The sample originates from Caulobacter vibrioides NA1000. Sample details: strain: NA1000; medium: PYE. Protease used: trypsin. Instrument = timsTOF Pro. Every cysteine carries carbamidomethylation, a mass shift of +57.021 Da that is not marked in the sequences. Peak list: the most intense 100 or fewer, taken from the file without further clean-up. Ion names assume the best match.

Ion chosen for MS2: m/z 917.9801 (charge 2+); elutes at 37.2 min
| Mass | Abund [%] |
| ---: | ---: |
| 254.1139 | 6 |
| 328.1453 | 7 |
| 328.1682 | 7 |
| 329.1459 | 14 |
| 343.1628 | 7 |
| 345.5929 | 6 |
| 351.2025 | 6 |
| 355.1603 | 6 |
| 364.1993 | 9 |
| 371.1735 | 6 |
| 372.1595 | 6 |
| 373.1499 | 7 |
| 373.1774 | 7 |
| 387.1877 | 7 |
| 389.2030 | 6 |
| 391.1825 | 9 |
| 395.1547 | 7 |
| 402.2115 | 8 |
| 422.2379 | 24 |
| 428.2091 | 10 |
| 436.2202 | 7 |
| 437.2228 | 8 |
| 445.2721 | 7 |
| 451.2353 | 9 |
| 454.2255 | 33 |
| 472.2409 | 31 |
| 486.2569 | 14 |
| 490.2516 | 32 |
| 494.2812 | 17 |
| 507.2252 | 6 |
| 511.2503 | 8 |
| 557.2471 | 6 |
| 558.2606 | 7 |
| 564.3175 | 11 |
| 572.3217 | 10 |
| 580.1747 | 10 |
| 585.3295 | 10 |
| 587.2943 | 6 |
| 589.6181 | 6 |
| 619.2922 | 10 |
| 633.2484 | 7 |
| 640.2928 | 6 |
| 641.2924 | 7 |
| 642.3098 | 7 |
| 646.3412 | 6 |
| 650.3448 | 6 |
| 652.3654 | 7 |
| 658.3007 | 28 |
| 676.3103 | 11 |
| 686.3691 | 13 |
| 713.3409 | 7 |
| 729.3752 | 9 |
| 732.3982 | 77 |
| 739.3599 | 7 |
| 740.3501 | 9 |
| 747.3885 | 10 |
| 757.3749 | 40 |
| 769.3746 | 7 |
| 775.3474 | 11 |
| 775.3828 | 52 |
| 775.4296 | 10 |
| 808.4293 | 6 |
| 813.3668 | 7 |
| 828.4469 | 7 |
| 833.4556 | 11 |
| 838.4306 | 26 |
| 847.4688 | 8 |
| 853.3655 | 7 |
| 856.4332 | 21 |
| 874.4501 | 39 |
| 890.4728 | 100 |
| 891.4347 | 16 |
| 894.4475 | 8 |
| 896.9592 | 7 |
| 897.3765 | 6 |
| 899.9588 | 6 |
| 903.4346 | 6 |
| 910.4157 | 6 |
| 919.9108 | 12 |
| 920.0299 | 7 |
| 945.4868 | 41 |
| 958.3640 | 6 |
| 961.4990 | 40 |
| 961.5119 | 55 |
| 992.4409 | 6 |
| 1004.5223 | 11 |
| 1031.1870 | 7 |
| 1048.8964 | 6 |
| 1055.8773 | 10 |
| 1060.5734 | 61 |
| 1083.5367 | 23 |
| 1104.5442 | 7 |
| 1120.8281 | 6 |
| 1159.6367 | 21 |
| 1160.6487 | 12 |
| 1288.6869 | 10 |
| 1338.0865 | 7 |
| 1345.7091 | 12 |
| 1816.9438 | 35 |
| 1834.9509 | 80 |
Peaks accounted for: 890.4728 (y10), 1834.9509 (parent), 732.3982 (y8), 1060.5734 (y12), 961.5119 (y11), 775.3828 (b8), 945.4868 (b10), 757.3749 (b8-H2O), 874.4501 (b9), 490.2516 (b5), 472.2409 (b5-H2O), 658.3007 (b7-H2O), 422.2379 (y4), 856.4332 (b9-H2O), 1159.6367 (y13), 1160.6487 (y13 M+1), 1345.7091 (y15), 833.4556 (y9), 564.3175 (y6), 676.3103 (b7), 1288.6869 (y14), 747.3885 (a8), 391.1825 (b4), 437.2228 (y10-NH3 2+), 387.1877 (int(TVGE)), 373.1774 (b4-H2O), 389.2030 (int(STTV)), 351.2025 (y3)
Top candidate: TSTTVGEVVAGTPAAAAGFK (99%)
Mods: none; Elemental formula: C80H131N21O28; Intensity explained: 54%; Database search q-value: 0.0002; Precursor neutral mass: 1833.946 Da